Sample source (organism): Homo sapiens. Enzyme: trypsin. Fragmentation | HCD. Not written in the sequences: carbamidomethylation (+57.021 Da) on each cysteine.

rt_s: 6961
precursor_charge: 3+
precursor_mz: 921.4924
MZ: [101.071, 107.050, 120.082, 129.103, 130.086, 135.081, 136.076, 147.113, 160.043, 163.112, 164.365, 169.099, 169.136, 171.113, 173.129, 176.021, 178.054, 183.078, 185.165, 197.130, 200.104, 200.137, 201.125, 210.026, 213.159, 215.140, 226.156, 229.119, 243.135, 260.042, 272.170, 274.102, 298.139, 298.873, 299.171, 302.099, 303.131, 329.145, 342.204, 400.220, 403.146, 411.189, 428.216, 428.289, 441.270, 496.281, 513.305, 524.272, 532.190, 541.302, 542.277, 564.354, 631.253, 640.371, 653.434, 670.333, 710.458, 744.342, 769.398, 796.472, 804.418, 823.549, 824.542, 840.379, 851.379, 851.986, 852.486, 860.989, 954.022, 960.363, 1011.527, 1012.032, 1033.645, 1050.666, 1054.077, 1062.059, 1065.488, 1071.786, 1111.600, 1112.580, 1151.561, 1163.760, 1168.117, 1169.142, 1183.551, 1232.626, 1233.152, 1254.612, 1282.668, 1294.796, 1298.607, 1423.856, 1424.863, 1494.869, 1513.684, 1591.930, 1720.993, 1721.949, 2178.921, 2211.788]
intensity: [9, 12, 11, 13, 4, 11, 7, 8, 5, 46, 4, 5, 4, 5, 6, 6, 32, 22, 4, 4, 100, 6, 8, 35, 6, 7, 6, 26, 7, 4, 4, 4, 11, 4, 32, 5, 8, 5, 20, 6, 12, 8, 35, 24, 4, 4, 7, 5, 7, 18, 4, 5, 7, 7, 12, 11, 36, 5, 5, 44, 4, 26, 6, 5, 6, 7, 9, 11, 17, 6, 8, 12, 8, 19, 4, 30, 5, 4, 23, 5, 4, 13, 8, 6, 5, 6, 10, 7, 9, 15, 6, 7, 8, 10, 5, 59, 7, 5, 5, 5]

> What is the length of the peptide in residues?
Residues: 26.

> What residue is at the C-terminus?
Lysine, symbol K.

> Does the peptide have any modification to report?
No, there is none to report.

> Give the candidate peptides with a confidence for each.
AQVEIVTDGEEPAEMIQVLGPKPALK, confident

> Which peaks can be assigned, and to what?
147.113 → y1+
428.289 → y4+
653.434 → y6+
710.458 → y7+
823.549 → y8+
1050.666 → y10+
1163.760 → y11+
1294.796 → y12+
1423.856 → y13+
1494.869 → y14+
1591.930 → y15+
796.472 → y15++
1720.993 → y16+
860.989 → y16++
954.022 → y18++
1011.527 → y19++
1062.059 → y20++
1111.600 → y21++
200.104 → b2+
299.171 → b3+
428.216 → b4+
541.302 → b5+
640.371 → b6+
1168.117 → b22++
129.103 → y1-H2O+
130.086 → y1-NH3+
1033.645 → y10-NH3+
851.986 → y16-H2O++
852.486 → y16-NH3++
183.078 → b2-NH3+
411.189 → b4-NH3+
524.272 → b5-NH3+
400.220 → a4+
513.305 → a5+
169.099 → int. PA
171.113 → int. LG
173.129 → int. VT-CO
185.165 → int. IV-CO
201.125 → int. VT
213.159 → int. IV
215.140 → int. EI-CO
226.156 → int. PK
229.119 → int. VE
243.135 → int. EI
274.102 → int. TDG
298.139 → int. EPA
302.099 → int. DGE
342.204 → int. VEI
403.146 → int. TDGE
441.270 → int. VEIV
101.071 → imm(Q)
1012.032 → y19++ isotope
1424.863 → y13+ isotope

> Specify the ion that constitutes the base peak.
That peak, m/z 200.104, is b2+: the first 2 residues (AQ), charge 1+.